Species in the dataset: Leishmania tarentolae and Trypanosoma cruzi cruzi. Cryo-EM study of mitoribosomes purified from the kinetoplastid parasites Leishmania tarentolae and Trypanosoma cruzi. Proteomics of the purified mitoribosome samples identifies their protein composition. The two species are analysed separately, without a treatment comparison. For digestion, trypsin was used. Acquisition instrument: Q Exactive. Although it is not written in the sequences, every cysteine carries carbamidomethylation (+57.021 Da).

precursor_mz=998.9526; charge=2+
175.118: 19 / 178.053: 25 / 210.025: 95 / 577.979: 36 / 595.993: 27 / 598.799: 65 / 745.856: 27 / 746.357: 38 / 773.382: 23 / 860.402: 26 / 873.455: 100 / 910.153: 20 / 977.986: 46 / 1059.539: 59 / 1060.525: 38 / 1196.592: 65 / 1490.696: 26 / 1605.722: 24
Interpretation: DYIDYMHWGKEQGQAR
Confidence in the match: 0.90
PTMs: none
Elemental formula: C88H125N25O27S
Bonds covered: 6 of 15
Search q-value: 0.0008
Fragment ions:
mz,ion
175.118,y1
598.799,y10(2+)
745.856,y12(2+)
746.357,y12(2+) M+1
873.455,y8
1059.539,y9
1196.592,y10
1490.696,y12
1605.722,y13